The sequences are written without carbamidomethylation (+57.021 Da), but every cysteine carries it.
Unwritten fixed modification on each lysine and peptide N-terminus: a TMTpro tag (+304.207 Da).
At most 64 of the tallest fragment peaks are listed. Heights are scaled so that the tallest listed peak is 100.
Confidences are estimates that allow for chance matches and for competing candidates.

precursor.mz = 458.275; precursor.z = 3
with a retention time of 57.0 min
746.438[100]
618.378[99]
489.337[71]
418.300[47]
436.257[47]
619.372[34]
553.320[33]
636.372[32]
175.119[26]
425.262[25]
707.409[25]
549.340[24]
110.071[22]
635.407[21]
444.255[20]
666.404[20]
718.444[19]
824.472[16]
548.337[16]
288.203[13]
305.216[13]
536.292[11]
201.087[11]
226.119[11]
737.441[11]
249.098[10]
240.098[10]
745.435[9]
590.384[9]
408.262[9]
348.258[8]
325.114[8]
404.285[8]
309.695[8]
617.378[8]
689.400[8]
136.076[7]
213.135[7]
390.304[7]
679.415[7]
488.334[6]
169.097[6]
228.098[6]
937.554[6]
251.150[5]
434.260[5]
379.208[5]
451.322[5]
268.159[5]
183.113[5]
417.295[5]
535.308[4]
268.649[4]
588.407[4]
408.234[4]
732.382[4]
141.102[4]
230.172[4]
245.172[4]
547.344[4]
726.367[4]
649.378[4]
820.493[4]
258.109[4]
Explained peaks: immonium H 110.071; y1 175.119; y3++ 213.135; y4-NH3++ 268.649; y2 288.203; tag ion 305.216; internal-LQH 379.208; y3-NH3 408.234; a1 408.262; y3 425.262; b1 436.257; y4-H2O 535.308; y4-NH3 536.292; b2 549.340; y4 553.320; b3 636.372; y5-NH3 649.378; y5 666.404; a4 679.415; b4-H2O 689.400; b4 707.409; y6 737.441; b5 820.493; y7 824.472; y8 937.554
Peptide call: MLSALQHLR
How sure: 0.99
Also possible: none found
Mods: only the fixed ones
Bonds covered: 8 of 8
Observed mass: 1371.803 Da

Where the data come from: Organism: Homo sapiens. Enzymatic digestion was performed using trypsin. Fragmentation: HCD.